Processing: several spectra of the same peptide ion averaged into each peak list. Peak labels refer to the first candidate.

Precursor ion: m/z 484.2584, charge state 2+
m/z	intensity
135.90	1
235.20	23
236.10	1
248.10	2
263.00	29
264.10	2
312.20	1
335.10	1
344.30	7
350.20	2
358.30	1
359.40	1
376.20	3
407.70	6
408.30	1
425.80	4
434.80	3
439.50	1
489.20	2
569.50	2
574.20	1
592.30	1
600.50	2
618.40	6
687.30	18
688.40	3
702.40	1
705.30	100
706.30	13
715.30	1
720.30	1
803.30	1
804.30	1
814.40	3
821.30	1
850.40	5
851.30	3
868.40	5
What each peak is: 248.10 y2 +TK, 376.20 y3 +Q, 489.20 y4 +I, 618.40 y5 +E, 705.30 y6 +S, 868.40 y7 +Y, 434.80 y7++, 263.00 b2 +VY, 720.30 b6, 687.30 y6-H2O, 344.30 y6-H2O++, 850.40 y7-H2O, 425.80 y7-H2O++, 235.20 a2, 706.30 y6 M+1
Leading candidate: VYSEIQTK
Assignment confidence: almost certain, 99%
Mods: none
Molecular formula: C43H70N10O15
Calculated monoisotopic mass: 966.5022 Da
Explained intensity: 85%
Bonds covered: 6 of 7
Protein: Curved DNA-binding protein (cdb4, Q09184)
Location: 267-274
Protein's organism: Schizosaccharomyces pombe
Stretches of unproven order: T7-K8

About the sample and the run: The sample was obtained from Schizosaccharomyces pombe. Ions fragmented via CID. Fragment masses are of low resolution, good to about 0.5 m/z.